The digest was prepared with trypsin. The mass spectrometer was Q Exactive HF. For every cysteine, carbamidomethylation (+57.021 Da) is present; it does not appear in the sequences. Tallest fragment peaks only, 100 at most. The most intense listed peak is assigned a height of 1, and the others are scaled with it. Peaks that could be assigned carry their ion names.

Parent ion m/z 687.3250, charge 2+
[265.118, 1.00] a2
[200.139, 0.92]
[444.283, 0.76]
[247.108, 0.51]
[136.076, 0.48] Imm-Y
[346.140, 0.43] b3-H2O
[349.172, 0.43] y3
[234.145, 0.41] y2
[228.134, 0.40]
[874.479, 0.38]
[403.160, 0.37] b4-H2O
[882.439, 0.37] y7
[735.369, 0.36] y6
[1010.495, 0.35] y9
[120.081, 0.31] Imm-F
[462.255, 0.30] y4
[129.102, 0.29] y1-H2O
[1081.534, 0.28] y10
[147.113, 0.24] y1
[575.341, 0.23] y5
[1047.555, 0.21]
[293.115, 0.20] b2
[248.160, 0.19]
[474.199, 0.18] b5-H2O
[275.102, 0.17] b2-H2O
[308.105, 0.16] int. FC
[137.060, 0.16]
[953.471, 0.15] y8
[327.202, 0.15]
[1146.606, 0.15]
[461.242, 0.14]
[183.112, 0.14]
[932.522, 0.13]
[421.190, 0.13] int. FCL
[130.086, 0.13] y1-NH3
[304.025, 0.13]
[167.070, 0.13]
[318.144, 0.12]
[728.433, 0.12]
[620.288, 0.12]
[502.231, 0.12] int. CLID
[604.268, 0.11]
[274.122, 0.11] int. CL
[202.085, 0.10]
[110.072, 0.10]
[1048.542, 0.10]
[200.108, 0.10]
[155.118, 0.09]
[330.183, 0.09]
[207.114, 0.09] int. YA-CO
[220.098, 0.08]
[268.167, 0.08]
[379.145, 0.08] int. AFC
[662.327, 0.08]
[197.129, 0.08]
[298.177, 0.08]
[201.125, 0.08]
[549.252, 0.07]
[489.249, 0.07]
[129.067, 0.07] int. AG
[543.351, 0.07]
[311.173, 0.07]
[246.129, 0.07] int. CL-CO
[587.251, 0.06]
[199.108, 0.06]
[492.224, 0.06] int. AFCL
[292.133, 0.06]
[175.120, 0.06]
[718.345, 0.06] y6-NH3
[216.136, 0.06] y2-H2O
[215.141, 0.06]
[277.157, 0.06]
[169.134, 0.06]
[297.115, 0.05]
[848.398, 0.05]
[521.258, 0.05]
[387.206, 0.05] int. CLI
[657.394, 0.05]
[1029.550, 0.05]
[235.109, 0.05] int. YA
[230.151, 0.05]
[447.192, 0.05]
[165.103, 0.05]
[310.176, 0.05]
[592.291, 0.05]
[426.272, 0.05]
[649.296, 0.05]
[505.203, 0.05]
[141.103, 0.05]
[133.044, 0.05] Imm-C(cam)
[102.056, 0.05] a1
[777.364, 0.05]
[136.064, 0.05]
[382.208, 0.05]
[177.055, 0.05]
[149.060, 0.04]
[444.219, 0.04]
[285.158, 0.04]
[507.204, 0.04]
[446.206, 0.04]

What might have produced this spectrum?
* EYAGAFCLIDSK	99%
Another precursor seems to contribute: NLVDGFANVPVTK/2 at m/z 687.38, with b2 228.134, y2 248.160, b3 327.202, y4 444.283, y5 543.351, y6 657.394, y7 728.433, y9 932.522